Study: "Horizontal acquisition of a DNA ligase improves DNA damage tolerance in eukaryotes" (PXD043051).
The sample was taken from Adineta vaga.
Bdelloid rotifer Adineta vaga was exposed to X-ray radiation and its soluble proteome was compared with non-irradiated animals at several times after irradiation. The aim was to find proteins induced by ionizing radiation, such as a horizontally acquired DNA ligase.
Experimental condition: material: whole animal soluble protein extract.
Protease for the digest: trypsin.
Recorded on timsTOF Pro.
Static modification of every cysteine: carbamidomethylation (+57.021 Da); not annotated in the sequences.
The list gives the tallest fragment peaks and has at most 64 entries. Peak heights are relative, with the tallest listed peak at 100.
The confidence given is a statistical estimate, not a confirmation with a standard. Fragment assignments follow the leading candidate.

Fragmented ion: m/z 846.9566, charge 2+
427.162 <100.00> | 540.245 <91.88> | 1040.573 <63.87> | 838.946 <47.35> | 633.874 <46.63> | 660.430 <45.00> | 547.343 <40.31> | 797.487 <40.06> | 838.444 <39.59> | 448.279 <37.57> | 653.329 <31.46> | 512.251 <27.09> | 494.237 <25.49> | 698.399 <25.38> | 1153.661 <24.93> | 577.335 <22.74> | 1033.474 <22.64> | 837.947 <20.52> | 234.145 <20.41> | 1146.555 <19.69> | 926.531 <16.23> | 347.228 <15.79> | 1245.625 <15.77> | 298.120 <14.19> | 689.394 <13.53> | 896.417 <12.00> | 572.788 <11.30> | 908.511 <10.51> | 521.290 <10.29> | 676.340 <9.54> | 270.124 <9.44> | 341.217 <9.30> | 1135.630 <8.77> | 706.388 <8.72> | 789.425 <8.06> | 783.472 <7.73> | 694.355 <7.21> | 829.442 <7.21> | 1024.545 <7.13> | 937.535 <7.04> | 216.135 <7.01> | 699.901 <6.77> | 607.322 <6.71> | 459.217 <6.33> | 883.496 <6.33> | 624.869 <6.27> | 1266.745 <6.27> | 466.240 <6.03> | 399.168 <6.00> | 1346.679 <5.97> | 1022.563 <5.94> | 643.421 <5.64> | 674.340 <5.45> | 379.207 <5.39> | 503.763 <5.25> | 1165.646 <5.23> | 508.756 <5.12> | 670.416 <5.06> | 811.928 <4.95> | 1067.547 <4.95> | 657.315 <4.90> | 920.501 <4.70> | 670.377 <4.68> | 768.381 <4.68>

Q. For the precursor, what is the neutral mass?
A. The neutral mass is 1691.899 Da, from (m/z − 1.00728) × 2.

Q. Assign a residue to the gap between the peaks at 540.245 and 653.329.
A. Gap: 113.084 | Match: leucine or isoleucine (L/I) | Residue mass: 113.084

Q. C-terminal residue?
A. Residue: lysine (K).

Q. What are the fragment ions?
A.
234.145	y2 +SK
347.228	y3 +L
448.279	y4 +T
547.343	y5 +V
660.430	y6 +I
797.487	y7 +H
926.531	y8 +E
1040.573	y9 +N
1153.661	y10 +L
577.335	y10 2+
1266.745	y11 +L
633.874	y11 2+
698.399	y12 2+ +E
298.120	b2 +(-17.03)-QW
427.162	b3 +E
540.245	b4 +L
653.329	b5 +L
896.417	b7 +NE
1033.474	b8 +H
1146.555	b9 +I
1245.625	b10 +V
1346.679	b11 +T
216.135	y2-H2O
908.511	y8-H2O
1022.563	y9-H2O
624.869	y11-H2O 2+
689.394	y12-H2O 2+
270.124	a2
399.168	a3
512.251	a4
837.947	prec-H2O 2+
838.444	prec-NH3 2+
341.217	int. LLN
494.237	int. LNEH
838.946	prec-NH3 2+ iso1

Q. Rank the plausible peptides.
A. (-17.03)-QWELLNEHIVTLSK
Match probability: 99%

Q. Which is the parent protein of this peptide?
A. PCI domain-containing protein (EDS130_LOCUS29109, A0A815BVX2, Adineta ricciae), residues 74 to 87; number of other genes with the same peptide: 1.

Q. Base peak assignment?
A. What appears at m/z 427.162 is b3, namely the first 3 residues (QWE), charge 1+.